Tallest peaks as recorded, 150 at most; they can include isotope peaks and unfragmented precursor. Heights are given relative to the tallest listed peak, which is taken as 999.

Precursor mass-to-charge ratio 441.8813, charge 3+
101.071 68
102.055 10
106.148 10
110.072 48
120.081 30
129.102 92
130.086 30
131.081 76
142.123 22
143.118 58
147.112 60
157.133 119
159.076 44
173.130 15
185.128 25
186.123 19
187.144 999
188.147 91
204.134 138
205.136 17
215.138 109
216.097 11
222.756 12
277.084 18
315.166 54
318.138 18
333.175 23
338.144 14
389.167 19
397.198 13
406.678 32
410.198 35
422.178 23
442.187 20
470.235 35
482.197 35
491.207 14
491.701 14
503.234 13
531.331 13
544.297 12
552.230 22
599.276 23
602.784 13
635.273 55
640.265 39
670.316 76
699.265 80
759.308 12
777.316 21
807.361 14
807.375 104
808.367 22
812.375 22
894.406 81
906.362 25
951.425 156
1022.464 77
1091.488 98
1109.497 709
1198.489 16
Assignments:
y1 +K: 147.112
y2 +G: 204.134
y3 +E: 333.175
y4 +H: 470.235
y5 +E: 599.276
y6 +A: 670.316
y7 +H: 807.375
y8 +S: 894.406
y9 +G: 951.425
y10 +A: 1022.464
y11 +S: 1109.497
b2 +TL: 215.138
y1-H2O: 129.102
y1-NH3: 130.086
y2-H2O: 186.123
y3-H2O: 315.166
y11-H2O: 1091.488
y12-H2O^2: 602.784
a2: 187.144
int SA-CO: 131.081
int SA: 159.076
int SAG: 216.097
int HAE: 338.144
immonium E: 102.055
immonium H: 110.072
a2+i: 188.147
y2+i: 205.136
Best match: TLSAGSHAEHEGK (prob. 99%)
Modifications: none
Precursor mass error: +0.4 ppm
Backbone bonds with an ion: 11 of 12
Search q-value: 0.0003
Source protein: Cysteine-rich protein 1 (crip1, Q5BKV7)
Protein positions: 37-49
Precursor neutral mass: 1322.622 Da

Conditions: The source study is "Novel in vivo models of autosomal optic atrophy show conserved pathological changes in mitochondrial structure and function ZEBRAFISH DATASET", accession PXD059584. Taxonomy: Danio rerio. Conditions of this sample: material: larval heads. Digestion enzyme: trypsin. Acquisition was done on Q Exactive. Note that fragments of known charge are reported as if singly charged.